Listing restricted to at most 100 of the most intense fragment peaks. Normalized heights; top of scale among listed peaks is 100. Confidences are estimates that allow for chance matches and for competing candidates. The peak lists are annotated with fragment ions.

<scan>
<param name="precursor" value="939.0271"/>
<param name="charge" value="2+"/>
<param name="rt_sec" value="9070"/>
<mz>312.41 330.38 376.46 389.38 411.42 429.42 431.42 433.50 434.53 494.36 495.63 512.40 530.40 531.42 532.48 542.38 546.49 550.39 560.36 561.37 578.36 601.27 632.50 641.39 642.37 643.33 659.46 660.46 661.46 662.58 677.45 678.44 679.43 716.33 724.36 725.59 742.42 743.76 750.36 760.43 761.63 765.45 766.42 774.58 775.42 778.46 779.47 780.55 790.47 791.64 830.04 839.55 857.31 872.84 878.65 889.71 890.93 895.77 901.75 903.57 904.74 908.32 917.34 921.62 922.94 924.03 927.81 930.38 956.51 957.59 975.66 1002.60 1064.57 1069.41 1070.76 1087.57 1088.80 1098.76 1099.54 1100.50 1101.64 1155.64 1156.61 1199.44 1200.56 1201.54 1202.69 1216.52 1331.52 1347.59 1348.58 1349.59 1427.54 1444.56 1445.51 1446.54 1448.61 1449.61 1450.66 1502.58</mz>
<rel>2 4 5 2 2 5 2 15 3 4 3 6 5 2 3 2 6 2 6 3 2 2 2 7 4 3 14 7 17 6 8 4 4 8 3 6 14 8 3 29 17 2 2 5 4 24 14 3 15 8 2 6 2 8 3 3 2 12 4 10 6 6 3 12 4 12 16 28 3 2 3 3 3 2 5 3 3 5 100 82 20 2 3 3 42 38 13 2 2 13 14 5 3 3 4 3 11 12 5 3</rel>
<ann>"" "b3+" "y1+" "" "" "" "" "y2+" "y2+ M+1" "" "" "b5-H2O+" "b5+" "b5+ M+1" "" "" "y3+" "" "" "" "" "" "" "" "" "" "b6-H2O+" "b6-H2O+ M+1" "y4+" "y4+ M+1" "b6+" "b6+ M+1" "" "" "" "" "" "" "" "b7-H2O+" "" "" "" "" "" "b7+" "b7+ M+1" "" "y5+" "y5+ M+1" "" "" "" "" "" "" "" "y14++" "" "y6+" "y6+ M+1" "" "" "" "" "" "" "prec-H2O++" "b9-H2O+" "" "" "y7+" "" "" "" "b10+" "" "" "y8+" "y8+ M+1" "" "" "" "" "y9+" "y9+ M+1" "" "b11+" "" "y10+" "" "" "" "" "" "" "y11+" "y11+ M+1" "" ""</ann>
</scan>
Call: SLEVTFTPVIEDIGK[+229.1629] (99%)
Modified residues: a TMT 6/10/11-plex tag on K15 | Molecular formula: C83[13C]4H142N17[15N]O27 | Calculated mass: 1876.0396 Da | Intensity explained: 63% | Bond coverage: 13 of 14 | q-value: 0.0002 | Precursor neutral mass: 1876.040 Da | Order taken from the database: L2-E3

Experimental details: organism=Mus musculus. Sample conditions: strain: C2C12; material: myoblast cells; treatment: APEX-galectin-1 proximity labeling; extract: streptavidin enrichment of biotinylated proteins. The peptides result from digestion with trypsin. Note that the data were acquired on Orbitrap Fusion with CID fragmentation. Expect fragment mass errors of up to 0.5 m/z.